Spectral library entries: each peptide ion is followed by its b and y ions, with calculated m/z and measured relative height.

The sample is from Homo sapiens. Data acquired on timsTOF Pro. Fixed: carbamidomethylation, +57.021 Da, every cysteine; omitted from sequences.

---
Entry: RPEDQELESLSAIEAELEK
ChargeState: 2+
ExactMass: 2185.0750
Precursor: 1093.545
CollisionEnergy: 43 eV
msms:
  276.155: 100  # y2
  498.231: 48  # b4
  518.282: 35  # y4
  589.319: 31  # y5
  718.362: 12  # y6
  831.446: 63  # y7
  868.416: 53  # b7
  1084.491: 76  # b9
  1197.575: 16  # b10
  1468.728: 43  # b13

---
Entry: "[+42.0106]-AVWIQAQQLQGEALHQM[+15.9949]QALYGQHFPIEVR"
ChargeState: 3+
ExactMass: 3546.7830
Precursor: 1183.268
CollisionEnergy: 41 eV
msms:
  399.203: 95  # b3
  512.287: 35  # b4
  613.367: 82  # y5
  640.345: 53  # b5
  679.864: 100  # y11^2
  711.382: 92  # b6
  1082.574: 78  # y9
  1233.615: 82  # b21^2
  1262.126: 17  # b22^2
  1429.759: 17  # y12

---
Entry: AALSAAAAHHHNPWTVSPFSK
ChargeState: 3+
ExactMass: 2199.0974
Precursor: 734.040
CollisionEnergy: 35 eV
msms:
  256.166: 22  # b3
  343.198: 33  # b4
  381.213: 19  # y3
  382.706: 31  # b9^2
  414.235: 30  # b5
  478.266: 51  # y4
  485.272: 23  # b6
  519.765: 59  # b11^2
  524.777: 39  # y9^2
  565.298: 32  # y5
  576.786: 35  # b12^2
  581.798: 33  # y10^2
  625.313: 36  # b13^2
  627.346: 17  # b8
  650.328: 65  # y11^2
  664.366: 34  # y6
  718.353: 22  # b14^2
  718.857: 21  # y12^2
  764.405: 34  # b9
  765.414: 12  # y7
  768.876: 38  # b15^2
  787.387: 19  # y13^2
  818.411: 29  # b16^2
  822.905: 18  # y14^2
  858.424: 36  # y15^2
  861.927: 33  # b17^2
  893.942: 48  # y16^2
  901.464: 10  # b10
  929.461: 100  # y17^2
  951.493: 35  # y8
  972.977: 23  # y18^2
  983.987: 22  # b19^2
  1029.519: 36  # y19^2
  1048.546: 28  # y9
  1065.037: 25  # y20^2
  1152.566: 27  # b12
  1162.589: 20  # y10
  1644.803: 5  # y14

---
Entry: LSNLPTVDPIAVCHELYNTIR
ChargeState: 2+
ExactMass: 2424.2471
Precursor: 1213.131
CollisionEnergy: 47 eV
msms:
  315.166: 74  # b3
  428.250: 100  # b4
  503.294: 12  # y4
  525.303: 77  # b5
  626.351: 26  # b6
  725.419: 56  # b7
  779.441: 30  # y6
  840.446: 43  # b8
  908.484: 44  # y7
  1121.620: 36  # b11
  1205.573: 26  # y9
  1220.688: 49  # b12
  1585.816: 27  # y13
  1700.842: 63  # y14

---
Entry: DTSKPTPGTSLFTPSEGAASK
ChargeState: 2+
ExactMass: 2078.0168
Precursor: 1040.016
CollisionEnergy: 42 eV
msms:
  234.145: 67  # y2
  304.114: 100  # b3
  305.182: 40  # y3
  433.241: 57  # y5
  630.309: 40  # b6
  649.315: 40  # y7
  746.368: 69  # y8
  972.463: 11  # b10
  1646.791: 26  # b16

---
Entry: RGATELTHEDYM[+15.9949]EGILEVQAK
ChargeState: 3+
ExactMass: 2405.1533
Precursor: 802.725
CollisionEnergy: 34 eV
msms:
  365.198: 59  # b7^2
  445.277: 50  # y4
  498.249: 40  # b9^2
  555.762: 100  # b10^2
  574.320: 40  # y5
  637.294: 53  # b11^2
  687.404: 49  # y6
  710.812: 40  # b12^2
  729.389: 19  # b7
  775.333: 98  # b13^2
  803.844: 48  # b14^2
  860.386: 49  # b15^2
  866.448: 35  # b8
  916.928: 46  # b16^2
  981.449: 36  # b17^2
  986.552: 30  # y9
  1030.983: 65  # b18^2
  1097.023: 18  # y19^2
  1133.587: 20  # y10

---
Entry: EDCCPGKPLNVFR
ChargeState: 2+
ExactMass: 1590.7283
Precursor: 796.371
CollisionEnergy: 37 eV
msms:
  245.077: 67  # b2
  322.187: 79  # y2
  405.107: 51  # b3
  535.299: 71  # y4
  565.138: 48  # b4
  648.383: 23  # y5
  662.191: 38  # b5
  719.212: 29  # b6
  745.436: 100  # y6
  847.307: 45  # b7
  873.531: 29  # y7
  930.552: 36  # y8
  944.360: 26  # b8
  1027.605: 46  # y9
  1187.635: 50  # y10
  1270.555: 34  # b11
  1462.693: 19  # y12